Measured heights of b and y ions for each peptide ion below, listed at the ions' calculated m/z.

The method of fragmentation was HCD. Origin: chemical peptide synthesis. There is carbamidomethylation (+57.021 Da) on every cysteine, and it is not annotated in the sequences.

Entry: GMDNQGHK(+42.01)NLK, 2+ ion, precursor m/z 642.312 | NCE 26
<pre>
147.113 [32] y1
189.069 [16] b2
260.197 [20] y2
304.096 [14] b3
341.206 [2] y5++
374.240 [30] y3
418.139 [13] b4
433.746 [7] y7++
490.767 [77] y8++
512.717 [5] b9++
544.345 [39] y4
546.198 [17] b5
548.281 [100] y9++
569.259 [12] b10++
603.219 [2] b6
613.801 [18] y10++
681.404 [33] y5
738.426 [98] y6
740.278 [18] b7
866.484 [22] y7
910.384 [20] b8
980.527 [14] y8
1024.427 [21] b9
1095.554 [25] y9
1137.511 [35] b10
</pre>

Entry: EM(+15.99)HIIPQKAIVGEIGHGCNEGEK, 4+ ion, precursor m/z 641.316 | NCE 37
<pre>
147.113 [69] y1
333.177 [35] y3
414.144 [34] b3
465.690 [47] y8++
494.201 [26] y9++
497.263 [10] b8++
527.228 [55] b4
550.743 [27] y10++
640.312 [60] b5
641.651 [17] y18+++
643.775 [63] y12++
693.309 [49] y13++
736.293 [12] y6
749.851 [36] y14++
785.370 [32] y15++
793.315 [100] y7
849.417 [34] y16++
865.424 [13] b7
930.373 [39] y8
987.395 [76] y9
1100.479 [34] y10
1286.543 [39] y12
1385.611 [20] y13
</pre>

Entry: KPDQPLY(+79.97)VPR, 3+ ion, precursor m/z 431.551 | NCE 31
<pre>
136.589 [2] y2++
175.119 [9] y1
226.155 [4] b2
235.124 [2] b4++
272.172 [33] y2
283.650 [1] b5++
340.192 [1] b6++
341.182 [3] b3
371.240 [13] y3
412.707 [13] y6++
469.241 [55] b4
566.293 [7] b5
614.270 [100] y4
679.377 [8] b6
727.354 [16] y5
824.407 [5] y6
922.407 [2] b7
</pre>

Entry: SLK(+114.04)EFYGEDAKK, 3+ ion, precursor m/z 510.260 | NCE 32
<pre>
147.113 [15] y1
201.123 [20] b2
231.140 [3] y4++
275.208 [9] y2
286.656 [5] b4++
324.172 [8] y6++
346.245 [17] y3
405.703 [15] y7++
443.261 [13] b3
461.272 [22] y4
534.753 [4] b8++
572.304 [10] b4
590.314 [12] y5
647.336 [100] y6
664.828 [31] y10++
719.372 [16] b5
721.370 [4] y11++
810.399 [40] y7
882.436 [3] b6
957.468 [21] y8
1068.500 [3] b8
1086.510 [10] y9
</pre>

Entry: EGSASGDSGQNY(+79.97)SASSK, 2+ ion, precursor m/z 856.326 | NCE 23
<pre>
147.113 [12] y1
234.145 [39] y2
274.103 [16] b3
321.177 [63] y3
345.140 [24] b4
392.214 [31] y4
432.173 [24] b5
479.246 [84] y5
489.194 [7] b6
554.719 [1] y10++
604.221 [39] b7
612.232 [2] y11++
640.743 [17] y12++
684.259 [97] y13++
691.253 [16] b8
719.778 [69] y14++
722.276 [35] y6
748.274 [7] b9
763.294 [50] y15++
791.805 [11] y16++
836.319 [68] y7
876.333 [15] b10
964.377 [10] y8
990.376 [7] b11
1021.399 [80] y9
1108.431 [100] y10
1223.458 [37] y11
1233.406 [16] b12
1280.479 [95] y12
1320.438 [6] b13
1367.511 [59] y13
1391.475 [8] b14
1438.548 [4] y14
1478.507 [6] b15
</pre>

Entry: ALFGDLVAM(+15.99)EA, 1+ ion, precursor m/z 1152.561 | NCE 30
<pre>
185.128 [21] b2
332.197 [21] b3
366.133 [36] y3
389.218 [9] b4
437.170 [31] y4
504.245 [100] b5
536.238 [15] y5
617.329 [87] b6
716.398 [44] b7
787.435 [20] b8
934.470 [11] b9
</pre>

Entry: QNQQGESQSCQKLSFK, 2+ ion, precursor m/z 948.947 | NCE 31
<pre>
147.113 [30] y1
243.109 [48] b2
294.181 [33] y2
371.167 [59] b3
381.213 [100] y3
494.297 [64] y4
499.226 [10] b4
622.392 [29] y5
685.290 [8] b6
699.838 [15] y12++
884.918 [14] y15++
910.482 [19] y7
997.514 [64] y8
1125.572 [9] y9
1212.604 [49] y10
1341.647 [23] y11
1398.668 [55] y12
</pre>

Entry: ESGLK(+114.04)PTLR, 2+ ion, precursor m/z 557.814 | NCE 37
<pre>
175.119 [8] y1
217.082 [1] b2
274.103 [3] b3
288.203 [2] y2
364.724 [6] y5++
389.251 [3] y3
421.266 [2] y6++
486.303 [100] y4
728.441 [21] y5
841.525 [3] y6
898.547 [8] y7
985.579 [2] y8
</pre>

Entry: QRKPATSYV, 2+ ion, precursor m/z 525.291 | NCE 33
<pre>
118.086 [21] y1
281.150 [100] y2
285.167 [19] b2
341.703 [11] b6++
383.211 [4] y7++
385.219 [37] b7++
413.262 [23] b3
466.751 [46] b8++
510.315 [7] b4
581.352 [49] b5
637.319 [9] y6
682.399 [30] b6
765.414 [9] y7
769.432 [60] b7
932.495 [26] b8
</pre>

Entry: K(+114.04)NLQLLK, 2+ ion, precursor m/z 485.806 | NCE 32
<pre>
147.113 [100] y1
260.197 [56] y2
299.669 [2] b4++
357.188 [11] b2
373.281 [36] y3
470.272 [17] b3
501.340 [25] y4
598.331 [19] b4
614.424 [63] y5
711.415 [34] b5
728.466 [66] y6
824.499 [12] b6
</pre>

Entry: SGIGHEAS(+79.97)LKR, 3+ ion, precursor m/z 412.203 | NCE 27
<pre>
145.061 [73] b2
175.119 [61] y1
208.653 [21] y3++
258.145 [16] b3
303.214 [18] y2
416.298 [9] y3
452.225 [6] b5
460.721 [27] y7++
489.232 [100] y8++
545.774 [37] y9++
574.285 [34] y10++
581.268 [15] b6
583.296 [8] y4
654.333 [6] y5
</pre>

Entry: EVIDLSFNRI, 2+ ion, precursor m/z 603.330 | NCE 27
<pre>
229.118 [72] b2
288.203 [3] y2
342.202 [9] b3
375.219 [3] y6++
402.246 [10] y3
457.229 [15] b4
489.274 [7] y8++
549.314 [31] y4
570.313 [3] b5
636.346 [100] y5
749.430 [47] y6
864.457 [91] y7
977.541 [61] y8
</pre>